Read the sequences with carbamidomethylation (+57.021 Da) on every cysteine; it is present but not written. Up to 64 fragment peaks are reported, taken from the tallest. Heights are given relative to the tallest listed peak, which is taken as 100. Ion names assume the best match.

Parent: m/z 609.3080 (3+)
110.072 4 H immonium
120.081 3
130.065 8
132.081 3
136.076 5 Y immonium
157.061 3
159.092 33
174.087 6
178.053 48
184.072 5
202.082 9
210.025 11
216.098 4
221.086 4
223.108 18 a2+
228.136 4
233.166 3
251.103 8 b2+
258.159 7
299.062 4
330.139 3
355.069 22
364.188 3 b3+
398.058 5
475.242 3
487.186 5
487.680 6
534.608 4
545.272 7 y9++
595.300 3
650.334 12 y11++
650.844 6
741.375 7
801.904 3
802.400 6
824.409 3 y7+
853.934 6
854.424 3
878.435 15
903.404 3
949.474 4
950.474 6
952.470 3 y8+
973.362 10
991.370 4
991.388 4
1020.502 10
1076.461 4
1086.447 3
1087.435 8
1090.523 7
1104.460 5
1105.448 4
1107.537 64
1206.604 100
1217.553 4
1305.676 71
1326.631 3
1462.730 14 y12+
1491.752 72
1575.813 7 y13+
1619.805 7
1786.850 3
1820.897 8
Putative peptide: SYLYPLHQAYLAACR
Posterior probability: 0.50
Alternatives: something unlisted - 0.50
Precursor neutral mass: 1824.902 Da

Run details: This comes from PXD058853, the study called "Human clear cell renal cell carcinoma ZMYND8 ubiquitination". The sample derives from Homo sapiens. Recorded for this sample: strain: HEK293T; material: cell lysate immunoprecipitate; genotype: overexpression of tagged ZMYND8, ubiquitin and SPOP. Protein cleavage by trypsin. Run on LTQ Orbitrap Elite. Multiply charged fragments may be listed at their singly charged m/z, since the data were charge-deconvoluted.